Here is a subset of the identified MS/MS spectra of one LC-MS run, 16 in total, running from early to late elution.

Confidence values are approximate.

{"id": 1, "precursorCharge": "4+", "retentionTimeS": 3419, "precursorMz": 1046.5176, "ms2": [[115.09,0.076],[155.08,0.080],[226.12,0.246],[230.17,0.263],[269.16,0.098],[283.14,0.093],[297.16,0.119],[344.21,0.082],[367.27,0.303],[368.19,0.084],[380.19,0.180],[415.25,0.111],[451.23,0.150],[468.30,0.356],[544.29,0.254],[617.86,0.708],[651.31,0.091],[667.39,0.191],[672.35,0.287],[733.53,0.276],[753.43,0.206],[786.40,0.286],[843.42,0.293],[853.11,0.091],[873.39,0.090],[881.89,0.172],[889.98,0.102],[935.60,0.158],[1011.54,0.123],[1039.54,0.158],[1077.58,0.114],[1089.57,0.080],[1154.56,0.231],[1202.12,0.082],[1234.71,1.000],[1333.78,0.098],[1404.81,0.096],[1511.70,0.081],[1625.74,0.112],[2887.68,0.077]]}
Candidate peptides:
1. [TMT6plex]-NAEQNGPVDGQGDNPGPQAAEQGTDTAVPSDSDK[TMT6plex]K[TMT6plex] selected as M+1 0.98
Organism: Homo sapiens
Precursor neutral mass: 4182.041 Da (M+1 peak)
Order not fixed by the main ion series: P7-V8, G10-D13, P15-G16, P17-Q18, A19-Q22, G23-D25, P29-D31, S32-D33
Fragment matches: {"1234.71": "y7", "617.86": "y7^2", "468.30": "y4^2", "367.27": "y2^2", "843.42": "b6", "672.35": "b4", "786.40": "b5", "733.53": "y2", "230.17": "cleaved tag", "544.29": "b3", "226.12": "PQ internal", "1154.56": "b9", "753.43": "y10^2", "667.39": "y8^2", "380.19": "PGPQ internal", "1039.54": "b8", "935.60": "y4", "451.23": "PGPQA internal", "1011.54": "a8", "297.16": "PQA internal", "1625.74": "b14", "415.25": "b2", "889.98": "y13^2", "1333.78": "y8", "1404.81": "y9", "283.14": "GPQ internal", "853.11": "y21^3", "368.19": "NGPV internal", "1202.12": "y19^2", "344.21": "b1", "1511.70": "b13", "155.08": "GP internal", "1089.57": "y17^2"}

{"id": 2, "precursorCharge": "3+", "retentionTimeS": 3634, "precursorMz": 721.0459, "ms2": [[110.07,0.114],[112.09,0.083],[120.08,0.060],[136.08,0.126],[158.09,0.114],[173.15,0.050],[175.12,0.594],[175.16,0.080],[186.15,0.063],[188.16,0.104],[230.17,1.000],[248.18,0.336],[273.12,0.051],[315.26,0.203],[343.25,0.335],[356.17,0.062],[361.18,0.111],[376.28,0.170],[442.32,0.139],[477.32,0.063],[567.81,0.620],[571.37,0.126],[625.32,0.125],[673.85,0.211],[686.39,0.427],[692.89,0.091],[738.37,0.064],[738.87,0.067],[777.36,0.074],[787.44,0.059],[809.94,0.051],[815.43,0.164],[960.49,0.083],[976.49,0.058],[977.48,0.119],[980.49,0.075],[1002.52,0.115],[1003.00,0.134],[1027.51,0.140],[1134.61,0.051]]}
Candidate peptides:
1. [+229.1629]-IVEDEPN[+0.9840]K[+229.1629]IC[+71.0371]EADR 0.90
Organism: Homo sapiens
Precursor neutral mass: 2160.116 Da
Fragment matches: {"230.17": "cleaved tag", "567.81": "y7^2", "175.12": "y1", "686.39": "b4", "343.25": "b1", "673.85": "y9^2", "315.26": "a1", "815.43": "b5", "1027.51": "b7", "442.32": "b2", "571.37": "b3", "625.32": "y8^2", "158.09": "y1-NH3", "361.18": "y3", "692.89": "b8^2", "112.09": "Imm-R-NH3", "777.36": "y6", "738.87": "y10^2 iso1", "738.37": "y10^2", "787.44": "a5", "1134.61": "y7", "273.12": "y2-NH3"}

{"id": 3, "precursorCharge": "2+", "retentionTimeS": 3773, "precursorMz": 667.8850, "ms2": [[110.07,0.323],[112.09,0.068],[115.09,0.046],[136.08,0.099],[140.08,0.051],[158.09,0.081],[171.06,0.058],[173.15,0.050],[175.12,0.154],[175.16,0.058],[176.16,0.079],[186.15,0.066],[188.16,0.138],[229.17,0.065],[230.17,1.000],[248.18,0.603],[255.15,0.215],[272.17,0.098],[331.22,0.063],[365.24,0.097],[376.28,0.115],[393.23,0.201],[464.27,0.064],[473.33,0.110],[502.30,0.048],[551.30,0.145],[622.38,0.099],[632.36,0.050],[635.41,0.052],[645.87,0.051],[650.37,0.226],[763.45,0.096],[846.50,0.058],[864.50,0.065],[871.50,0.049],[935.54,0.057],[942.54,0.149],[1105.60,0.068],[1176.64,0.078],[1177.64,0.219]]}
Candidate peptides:
1. [TMT6plex]-YASVLTAQPR 0.99
Organism: Homo sapiens
Precursor neutral mass: 1333.755 Da
Peptide ends: one end was not made by the enzyme
Order not fixed by the main ion series: none
Fragment matches: {"230.17": "cleaved tag", "650.37": "b4", "255.15": "y2-NH3", "393.23": "b1", "175.12": "y1", "942.54": "y9", "551.30": "b3", "622.38": "a4", "136.08": "Imm-Y", "272.17": "y2", "365.24": "a1", "763.45": "b5", "158.09": "y1-NH3", "112.09": "Imm-R-NH3", "864.50": "b6", "464.27": "b2", "846.50": "b6-H2O", "935.54": "b7", "632.36": "b4-H2O", "871.50": "y8"}

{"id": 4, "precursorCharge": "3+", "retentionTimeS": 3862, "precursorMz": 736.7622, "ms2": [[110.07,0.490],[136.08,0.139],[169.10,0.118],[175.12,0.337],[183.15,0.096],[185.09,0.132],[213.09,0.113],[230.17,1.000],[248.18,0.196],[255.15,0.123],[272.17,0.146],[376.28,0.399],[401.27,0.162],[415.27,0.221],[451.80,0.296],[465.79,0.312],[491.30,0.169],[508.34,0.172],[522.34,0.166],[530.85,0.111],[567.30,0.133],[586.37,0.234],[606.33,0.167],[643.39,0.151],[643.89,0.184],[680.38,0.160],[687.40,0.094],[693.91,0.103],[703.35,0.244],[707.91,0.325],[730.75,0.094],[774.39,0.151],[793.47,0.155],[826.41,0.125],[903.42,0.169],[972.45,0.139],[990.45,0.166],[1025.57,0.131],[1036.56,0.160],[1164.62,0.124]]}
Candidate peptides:
1. [TMT6plex]-K[TMT6plex]NQTLQNEILGHTPR selected as M+1 0.99
Organism: Homo sapiens
Precursor neutral mass: 2207.265 Da (M+1 peak)
Order not fixed by the main ion series: K1-Q3, G11-T13
Fragment matches: {"230.17": "cleaved tag", "110.07": "Imm-H", "175.12": "y1", "707.91": "b8^2", "465.79": "b4^2", "586.37": "b6^2", "415.27": "b3^2", "643.89": "b7^2 iso1", "522.34": "b5^2", "1036.56": "y9", "680.38": "y6", "793.47": "y7", "643.39": "b7^2", "272.17": "y2", "567.30": "y5", "1164.62": "y10", "255.15": "y2-NH3", "730.75": "parent-NH3^3"}

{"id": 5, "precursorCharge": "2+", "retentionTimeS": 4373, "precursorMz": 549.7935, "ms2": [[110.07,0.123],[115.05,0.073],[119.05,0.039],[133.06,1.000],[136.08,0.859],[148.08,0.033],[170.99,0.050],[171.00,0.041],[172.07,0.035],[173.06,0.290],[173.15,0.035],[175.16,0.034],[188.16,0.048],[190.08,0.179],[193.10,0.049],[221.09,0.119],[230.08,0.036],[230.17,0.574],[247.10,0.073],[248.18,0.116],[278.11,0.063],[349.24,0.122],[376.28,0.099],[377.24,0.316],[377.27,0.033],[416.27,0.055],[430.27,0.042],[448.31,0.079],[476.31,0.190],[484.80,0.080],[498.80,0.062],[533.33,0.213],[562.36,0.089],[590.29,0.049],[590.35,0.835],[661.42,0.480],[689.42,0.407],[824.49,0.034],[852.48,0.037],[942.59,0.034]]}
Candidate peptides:
1. [TMT6plex]-FVGGVYGGN 0.99
Organism: Homo sapiens
Precursor neutral mass: 1097.572 Da
Peptide ends: one end was not made by the enzyme
Order not fixed by the main ion series: none
Fragment matches: {"133.06": "y1", "136.08": "Imm-Y", "590.35": "b4", "230.17": "cleaved tag", "661.42": "a5", "689.42": "b5", "377.24": "b1", "173.06": "y2-NH3", "533.33": "b3", "476.31": "b2", "190.08": "y2", "349.24": "a1", "221.09": "YG internal", "562.36": "a4", "448.31": "a2", "247.10": "y3", "115.05": "y1-H2O", "278.11": "YGG internal", "193.10": "YG-CO internal", "852.48": "b6", "230.08": "y3-NH3", "172.07": "y2-H2O", "824.49": "a6"}

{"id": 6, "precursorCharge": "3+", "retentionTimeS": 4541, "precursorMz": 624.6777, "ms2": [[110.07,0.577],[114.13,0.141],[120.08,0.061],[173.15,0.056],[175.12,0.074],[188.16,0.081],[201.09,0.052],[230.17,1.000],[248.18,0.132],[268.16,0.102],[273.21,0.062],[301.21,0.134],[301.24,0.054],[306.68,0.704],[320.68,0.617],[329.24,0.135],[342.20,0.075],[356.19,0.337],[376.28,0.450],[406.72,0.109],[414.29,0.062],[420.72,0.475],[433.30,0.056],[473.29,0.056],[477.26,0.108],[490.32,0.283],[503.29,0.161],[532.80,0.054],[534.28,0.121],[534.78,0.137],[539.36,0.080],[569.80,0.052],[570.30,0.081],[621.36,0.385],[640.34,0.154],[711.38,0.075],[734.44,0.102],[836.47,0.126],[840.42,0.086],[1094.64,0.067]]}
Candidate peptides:
1. [+229.1629]-VC[+71.0371]HAELNAIMNK[+229.1629] 0.90
Organism: Homo sapiens
Precursor neutral mass: 1871.011 Da
Fragment matches: {"230.17": "cleaved tag", "320.68": "b3^2", "110.07": "Imm-H", "420.72": "b5^2", "376.28": "y1", "621.36": "y3", "356.19": "b4^2", "490.32": "y2", "503.29": "b2", "640.34": "b3", "534.78": "b7^2 iso1", "329.24": "b1", "534.28": "b7^2", "477.26": "b6^2", "734.44": "y4", "840.42": "b5", "711.38": "b4", "473.29": "y2-NH3", "301.24": "a1", "201.09": "AE internal", "569.80": "b8^2"}

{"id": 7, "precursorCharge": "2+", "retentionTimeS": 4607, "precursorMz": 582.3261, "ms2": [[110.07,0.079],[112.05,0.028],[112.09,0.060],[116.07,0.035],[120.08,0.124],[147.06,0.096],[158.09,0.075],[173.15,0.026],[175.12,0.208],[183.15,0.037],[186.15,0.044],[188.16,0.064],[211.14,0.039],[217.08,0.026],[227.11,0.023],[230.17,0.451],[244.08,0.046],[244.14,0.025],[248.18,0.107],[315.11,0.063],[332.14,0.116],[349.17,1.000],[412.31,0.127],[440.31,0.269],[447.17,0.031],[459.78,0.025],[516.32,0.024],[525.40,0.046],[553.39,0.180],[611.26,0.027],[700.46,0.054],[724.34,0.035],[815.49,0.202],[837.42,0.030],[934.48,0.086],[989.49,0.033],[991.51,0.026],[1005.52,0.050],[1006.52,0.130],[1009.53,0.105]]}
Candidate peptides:
1. [+229.1629]-PIIFDC[+71.0371]R 0.90
Organism: Homo sapiens
Precursor neutral mass: 1162.638 Da
Fragment matches: {"349.17": "y2", "230.17": "cleaved tag", "440.31": "b2", "175.12": "y1", "815.49": "b5", "553.39": "b3", "412.31": "a2", "120.08": "Imm-F", "332.14": "y2-NH3", "158.09": "y1-NH3", "112.09": "Imm-R-NH3", "700.46": "b4", "525.40": "a3", "724.34": "y5", "447.17": "y3-NH3", "837.42": "y6", "611.26": "y4"}

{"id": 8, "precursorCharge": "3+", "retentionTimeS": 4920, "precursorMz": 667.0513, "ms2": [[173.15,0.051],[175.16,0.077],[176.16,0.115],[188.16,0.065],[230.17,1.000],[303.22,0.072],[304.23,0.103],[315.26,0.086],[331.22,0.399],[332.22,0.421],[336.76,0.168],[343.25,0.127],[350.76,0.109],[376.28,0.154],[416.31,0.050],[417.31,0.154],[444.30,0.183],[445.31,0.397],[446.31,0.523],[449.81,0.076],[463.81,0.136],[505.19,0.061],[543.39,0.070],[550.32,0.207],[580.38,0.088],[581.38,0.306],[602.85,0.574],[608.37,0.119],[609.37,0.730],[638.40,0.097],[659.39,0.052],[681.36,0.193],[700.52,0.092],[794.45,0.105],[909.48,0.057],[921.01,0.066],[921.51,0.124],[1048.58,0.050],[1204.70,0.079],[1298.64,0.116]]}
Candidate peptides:
1. [+229.1629]-LK[+229.1629]PEYDIMC[+71.0371]K[+229.1629] selected as M+1 0.90
Organism: Homo sapiens
Precursor neutral mass: 1998.132 Da (M+1 peak)
Fragment matches: {"230.17": "cleaved tag", "602.85": "b6^2", "550.32": "y2", "681.36": "y3", "376.28": "y1", "463.81": "b4^2", "343.25": "b1", "1298.64": "y8", "350.76": "b2^2", "794.45": "y4", "700.52": "b2", "315.26": "a1", "1204.70": "b6", "505.19": "PEYD internal", "909.48": "y5", "659.39": "b7^2"}

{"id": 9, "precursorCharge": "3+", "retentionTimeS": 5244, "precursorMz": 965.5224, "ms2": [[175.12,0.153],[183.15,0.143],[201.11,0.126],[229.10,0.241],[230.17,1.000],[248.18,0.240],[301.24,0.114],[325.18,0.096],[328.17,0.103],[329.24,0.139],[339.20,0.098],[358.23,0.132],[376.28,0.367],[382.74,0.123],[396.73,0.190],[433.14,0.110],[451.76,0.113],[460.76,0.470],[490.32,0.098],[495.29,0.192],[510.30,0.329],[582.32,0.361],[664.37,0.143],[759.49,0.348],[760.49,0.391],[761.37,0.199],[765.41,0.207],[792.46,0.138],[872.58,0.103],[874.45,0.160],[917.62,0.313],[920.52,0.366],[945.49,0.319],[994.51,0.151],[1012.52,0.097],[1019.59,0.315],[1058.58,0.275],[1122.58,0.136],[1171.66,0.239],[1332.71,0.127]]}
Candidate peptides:
1. [+229.1629]-QHSPIQVPMVAGSPLGATQTC[+71.0371]NK[+229.1629] selected as M+1 0.90
Organism: Homo sapiens
Precursor neutral mass: 2893.545 Da (M+1 peak)
Fragment matches: {"230.17": "cleaved tag", "460.76": "b6^2", "376.28": "y1", "920.52": "b6", "582.32": "b3", "510.30": "b7^2", "1019.59": "b7", "229.10": "PM internal", "765.41": "y4", "495.29": "b2", "396.73": "b5^2", "664.37": "y3", "792.46": "b5", "1122.58": "y8", "358.23": "b1", "1332.71": "y10", "201.11": "PM-CO internal", "451.76": "b6-H2O^2", "328.17": "VPM internal", "490.32": "y2", "339.20": "PIQ internal", "325.18": "QVP internal"}

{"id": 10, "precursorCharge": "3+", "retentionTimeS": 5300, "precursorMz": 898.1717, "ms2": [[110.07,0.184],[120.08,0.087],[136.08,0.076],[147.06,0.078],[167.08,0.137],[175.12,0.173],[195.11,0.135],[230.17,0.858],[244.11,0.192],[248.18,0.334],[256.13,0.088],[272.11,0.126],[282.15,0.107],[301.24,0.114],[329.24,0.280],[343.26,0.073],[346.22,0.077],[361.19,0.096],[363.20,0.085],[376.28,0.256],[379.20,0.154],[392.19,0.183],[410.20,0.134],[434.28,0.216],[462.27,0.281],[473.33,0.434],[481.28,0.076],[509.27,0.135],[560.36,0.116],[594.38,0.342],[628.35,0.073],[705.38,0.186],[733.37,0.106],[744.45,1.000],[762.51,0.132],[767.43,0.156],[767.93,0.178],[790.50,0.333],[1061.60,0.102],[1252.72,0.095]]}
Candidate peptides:
1. [+229.1629]-VPPAPVPC[+71.0371]PPPSPGPSAVPSSPK[+229.1629] selected as M+1 0.90
Organism: Homo sapiens
Precursor neutral mass: 2691.493 Da (M+1 peak)
Fragment matches: {"744.45": "y5", "230.17": "cleaved tag", "473.33": "y2", "594.38": "b4", "790.50": "b6", "462.27": "PPAPV internal", "329.24": "b1", "376.28": "y1", "244.11": "PC[+71.0371]-CO internal", "767.93": "y14^2 iso1", "767.43": "y14^2", "379.20": "PPPS internal", "195.11": "PP internal", "509.27": "PGPSAV internal", "410.20": "PGPSA internal", "762.51": "a6", "272.11": "PC[+71.0371] internal", "560.36": "y3", "301.24": "a1", "282.15": "PPS internal", "1061.60": "b8", "1252.72": "y11", "256.13": "PSA internal", "363.20": "PPAP internal"}

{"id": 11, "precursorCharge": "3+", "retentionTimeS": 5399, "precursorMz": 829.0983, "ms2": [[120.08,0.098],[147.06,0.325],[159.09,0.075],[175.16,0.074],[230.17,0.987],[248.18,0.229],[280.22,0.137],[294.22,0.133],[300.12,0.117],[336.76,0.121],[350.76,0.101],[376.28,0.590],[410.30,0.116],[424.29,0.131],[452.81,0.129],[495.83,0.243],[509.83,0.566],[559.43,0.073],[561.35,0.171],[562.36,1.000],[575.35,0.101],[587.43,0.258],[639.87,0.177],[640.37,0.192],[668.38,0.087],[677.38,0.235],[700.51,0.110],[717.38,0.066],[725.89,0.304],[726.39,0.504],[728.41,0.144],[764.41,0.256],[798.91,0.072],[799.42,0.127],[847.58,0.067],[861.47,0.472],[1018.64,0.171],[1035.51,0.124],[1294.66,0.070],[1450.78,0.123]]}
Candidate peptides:
1. [+229.1629]-K[+229.1629]LFGNMEGDC[+71.0371]PSDWK[+229.1629] 0.90
Organism: Homo sapiens
Precursor neutral mass: 2484.273 Da
Fragment matches: {"562.36": "y2", "230.17": "cleaved tag", "376.28": "y1", "509.83": "b5^2", "726.39": "b9^2 iso1", "861.47": "y5", "725.89": "b9^2", "587.43": "b1", "764.41": "y4", "677.38": "y3", "640.37": "b7^2 iso1", "639.87": "b7^2", "1018.64": "b5", "294.22": "b1^2", "424.29": "b3^2", "452.81": "b4^2", "1035.51": "y6", "1450.78": "b9", "300.12": "PSD internal", "700.51": "b2", "350.76": "b2^2", "575.35": "b6^2", "120.08": "Imm-F", "668.38": "b8^2", "159.09": "Imm-W", "559.43": "a1", "847.58": "b3", "717.38": "b9-NH3^2"}

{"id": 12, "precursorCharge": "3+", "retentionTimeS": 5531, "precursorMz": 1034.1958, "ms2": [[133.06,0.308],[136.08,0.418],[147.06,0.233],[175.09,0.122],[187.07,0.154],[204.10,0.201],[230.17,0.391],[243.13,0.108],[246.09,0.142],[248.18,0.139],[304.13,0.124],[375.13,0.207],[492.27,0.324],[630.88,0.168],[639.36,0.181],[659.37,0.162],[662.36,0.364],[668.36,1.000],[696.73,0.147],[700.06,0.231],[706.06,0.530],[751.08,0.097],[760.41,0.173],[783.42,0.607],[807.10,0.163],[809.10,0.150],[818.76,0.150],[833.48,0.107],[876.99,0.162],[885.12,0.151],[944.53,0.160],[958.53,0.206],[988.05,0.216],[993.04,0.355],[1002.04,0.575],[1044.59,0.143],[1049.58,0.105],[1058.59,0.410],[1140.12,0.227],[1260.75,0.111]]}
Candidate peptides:
1. [+229.1629]-FDGRPTK[+229.1629]PPPNSYSLYC[+71.0371]AELMAN 0.90
Organism: Homo sapiens
Precursor neutral mass: 3099.566 Da
Fragment matches: {"1002.04": "b14^2", "136.08": "Imm-Y", "1058.59": "b15^2", "230.17": "cleaved tag", "993.04": "b14-H2O^2", "492.27": "b2", "133.06": "y1", "1140.12": "b16^2", "375.13": "C[+71.0371]AE internal", "958.53": "b13^2", "204.10": "y2", "630.88": "b7^2", "876.99": "b12^2", "187.07": "y2-NH3", "1260.75": "b7", "833.48": "b11^2", "1049.58": "b15-H2O^2"}

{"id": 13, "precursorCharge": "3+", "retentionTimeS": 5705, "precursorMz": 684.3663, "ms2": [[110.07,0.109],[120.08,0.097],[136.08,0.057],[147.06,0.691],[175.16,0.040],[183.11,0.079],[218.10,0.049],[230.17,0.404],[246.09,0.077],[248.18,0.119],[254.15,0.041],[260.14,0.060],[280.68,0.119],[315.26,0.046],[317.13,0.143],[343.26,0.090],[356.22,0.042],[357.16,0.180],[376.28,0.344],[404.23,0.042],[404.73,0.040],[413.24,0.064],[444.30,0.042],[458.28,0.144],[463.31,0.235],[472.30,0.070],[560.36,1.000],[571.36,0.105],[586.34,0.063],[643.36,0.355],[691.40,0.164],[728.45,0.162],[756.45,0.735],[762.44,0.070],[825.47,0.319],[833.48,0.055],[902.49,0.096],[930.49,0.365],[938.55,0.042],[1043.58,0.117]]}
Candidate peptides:
1. [+229.1629]-IENGLC[+71.0371]IC[+71.0371]AAMPSK[+229.1629] selected as M+1 0.90
Organism: Homo sapiens
Precursor neutral mass: 2050.077 Da (M+1 peak)
Fragment matches: {"560.36": "y3", "756.45": "b5", "230.17": "cleaved tag", "930.49": "b6", "643.36": "b4", "376.28": "y1", "463.31": "y2", "691.40": "y4", "728.45": "a5", "317.13": "C[+71.0371]AA internal", "280.68": "y3^2", "1043.58": "b7", "902.49": "a6", "343.26": "b1", "246.09": "C[+71.0371]A internal", "472.30": "b2", "762.44": "y5", "586.34": "b3", "833.48": "y6", "218.10": "C[+71.0371]A-CO internal", "315.26": "a1", "444.30": "a2"}

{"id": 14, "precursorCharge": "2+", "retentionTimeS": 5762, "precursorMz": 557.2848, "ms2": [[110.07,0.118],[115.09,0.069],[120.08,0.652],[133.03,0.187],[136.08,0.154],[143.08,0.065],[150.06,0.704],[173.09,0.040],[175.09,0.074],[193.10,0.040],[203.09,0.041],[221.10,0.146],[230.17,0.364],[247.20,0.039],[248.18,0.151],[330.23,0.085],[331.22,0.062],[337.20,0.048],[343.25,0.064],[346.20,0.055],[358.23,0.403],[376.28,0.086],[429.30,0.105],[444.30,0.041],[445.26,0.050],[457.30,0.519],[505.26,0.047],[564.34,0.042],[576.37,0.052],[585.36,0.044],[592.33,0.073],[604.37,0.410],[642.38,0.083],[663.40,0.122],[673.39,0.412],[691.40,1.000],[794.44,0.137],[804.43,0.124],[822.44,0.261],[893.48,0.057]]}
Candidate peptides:
1. [TMT6plex]-QVFSMAAM 0.99
Organism: Homo sapiens
Precursor neutral mass: 1112.555 Da
Peptide ends: one end was not made by the enzyme
Order not fixed by the main ion series: none
Fragment matches: {"691.40": "b4", "150.06": "y1", "120.08": "Imm-F", "457.30": "b2", "673.39": "b4-H2O", "604.37": "b3", "358.23": "b1", "230.17": "cleaved tag", "822.44": "b5", "221.10": "y2", "794.44": "a5", "804.43": "b5-H2O", "663.40": "a4", "429.30": "a2", "330.23": "a1", "115.09": "AA-CO internal", "143.08": "AA internal", "893.48": "b6", "576.37": "a3", "203.09": "y2-H2O"}

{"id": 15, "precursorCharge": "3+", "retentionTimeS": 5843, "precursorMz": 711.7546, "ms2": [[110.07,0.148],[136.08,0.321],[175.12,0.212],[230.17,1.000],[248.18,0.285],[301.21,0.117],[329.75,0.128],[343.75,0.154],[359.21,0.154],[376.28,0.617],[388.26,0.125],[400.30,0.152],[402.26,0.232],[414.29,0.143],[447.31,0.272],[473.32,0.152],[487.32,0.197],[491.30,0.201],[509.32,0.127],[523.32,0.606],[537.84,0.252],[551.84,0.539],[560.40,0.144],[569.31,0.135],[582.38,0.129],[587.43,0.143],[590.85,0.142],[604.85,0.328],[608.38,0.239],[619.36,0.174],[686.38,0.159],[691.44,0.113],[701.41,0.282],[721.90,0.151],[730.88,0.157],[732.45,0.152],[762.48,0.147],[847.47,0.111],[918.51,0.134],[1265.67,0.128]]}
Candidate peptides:
1. [+229.1629]-K[+229.1629]VLC[+71.0371]ELADLQDK[+229.1629] 0.90
Organism: Homo sapiens
Precursor neutral mass: 2132.242 Da
Fragment matches: {"230.17": "cleaved tag", "376.28": "y1", "551.84": "b5^2", "701.41": "b8^2", "608.38": "b6^2", "491.30": "y2", "487.32": "b4^2", "619.36": "y3", "343.75": "b2^2", "400.30": "b3^2", "732.45": "y4", "587.43": "b1", "918.51": "y6", "847.47": "y5"}

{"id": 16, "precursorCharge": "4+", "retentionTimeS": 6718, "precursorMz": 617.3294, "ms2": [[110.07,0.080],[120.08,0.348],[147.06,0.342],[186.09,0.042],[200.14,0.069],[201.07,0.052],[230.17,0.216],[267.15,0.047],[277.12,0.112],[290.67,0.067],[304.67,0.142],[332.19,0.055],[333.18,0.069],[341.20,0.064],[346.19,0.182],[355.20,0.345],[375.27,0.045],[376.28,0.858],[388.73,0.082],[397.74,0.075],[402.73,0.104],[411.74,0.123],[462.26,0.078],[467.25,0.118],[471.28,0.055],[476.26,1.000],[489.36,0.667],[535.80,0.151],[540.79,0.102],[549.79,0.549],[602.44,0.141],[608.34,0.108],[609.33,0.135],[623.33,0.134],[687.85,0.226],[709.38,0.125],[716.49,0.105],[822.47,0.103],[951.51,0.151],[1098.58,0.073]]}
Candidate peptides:
1. [+229.1629]-PGSHTIEFFEMC[+71.0371]ANLIK[+229.1629] 0.90
Organism: Homo sapiens
Precursor neutral mass: 2465.288 Da
Fragment matches: {"476.26": "b7^2", "376.28": "y1", "489.36": "y2", "549.79": "b8^2", "120.08": "Imm-F", "355.20": "b5^2", "687.85": "b10^2", "230.17": "cleaved tag", "346.19": "b5-H2O^2", "951.51": "b7", "304.67": "b4^2", "602.44": "y3", "623.33": "b9^2", "709.38": "b5", "411.74": "b6^2", "467.25": "b7-H2O^2", "277.12": "EF internal", "608.34": "b4", "716.49": "y4", "402.73": "b6-H2O^2", "822.47": "b6", "540.79": "b8-H2O^2", "110.07": "Imm-H", "1098.58": "b8", "471.28": "b3", "186.09": "AN internal"}

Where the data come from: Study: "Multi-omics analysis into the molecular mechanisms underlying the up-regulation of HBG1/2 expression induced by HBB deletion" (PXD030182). Source organism: Homo sapiens. Sample details: strain: HUDEP2; material: cells; mixed conditions: wild type and HBB knockout. The protease here was trypsin. These are HCD spectra acquired on LTQ Orbitrap.